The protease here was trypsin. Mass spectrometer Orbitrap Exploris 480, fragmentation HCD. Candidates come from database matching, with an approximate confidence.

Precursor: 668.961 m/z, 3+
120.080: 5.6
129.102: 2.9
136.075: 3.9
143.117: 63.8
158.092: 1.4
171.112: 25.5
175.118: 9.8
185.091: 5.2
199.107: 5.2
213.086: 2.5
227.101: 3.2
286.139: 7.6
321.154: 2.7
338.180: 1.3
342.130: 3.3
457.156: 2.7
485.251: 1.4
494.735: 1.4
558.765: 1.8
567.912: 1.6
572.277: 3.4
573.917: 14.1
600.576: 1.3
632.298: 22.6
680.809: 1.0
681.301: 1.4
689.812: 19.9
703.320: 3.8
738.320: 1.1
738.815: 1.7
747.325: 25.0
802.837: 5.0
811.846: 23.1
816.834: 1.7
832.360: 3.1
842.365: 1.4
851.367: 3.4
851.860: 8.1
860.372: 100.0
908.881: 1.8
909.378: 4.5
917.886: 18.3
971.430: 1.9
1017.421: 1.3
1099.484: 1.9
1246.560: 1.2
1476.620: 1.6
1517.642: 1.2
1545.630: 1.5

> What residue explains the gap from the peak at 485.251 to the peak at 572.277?
The gap equals 87.026 and corresponds to serine (S), which has a residue mass of 87.032.

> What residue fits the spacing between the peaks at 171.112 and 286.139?
They sit 115.027 apart, and that matches aspartate (D) (residue mass 115.027).

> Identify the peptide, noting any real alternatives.
1. AVDPEDDFQREMSFYR (99%)

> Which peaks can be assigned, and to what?
- 120.080: Imm-F
- 136.075: Imm-Y
- 143.117: a2
- 158.092: y1-17
- 171.112: b2
- 175.118: y1
- 185.091: internal DP-28
- 199.107: internal PE-28
- 213.086: internal DP
- 227.101: internal PE
- 286.139: b3
- 321.154: y2-17
- 338.180: y2
- 342.130: internal DPE
- 457.156: internal DPED
- 485.251: y3
- 494.735: y7^2
- 558.765: y8^2
- 572.277: y4
- 573.917: y13^3
- 632.298: y9^2
- 680.809: y10-18^2
- 681.301: y10-17^2
- 689.812: y10^2
- 703.320: y5
- 738.320: y11-18^2
- 738.815: y11-17^2
- 747.325: y11^2
- 802.837: y12-18^2
- 811.846: y12^2
- 832.360: y6
- 851.367: y13-18^2
- 851.860: y13-17^2
- 860.372: y13^2
- 908.881: y14-18^2
- 909.378: y14-17^2
- 917.886: y14^2
- 971.430: y7-17
- 1017.421: b9
- 1246.560: y9-17
- 1476.620: y11-17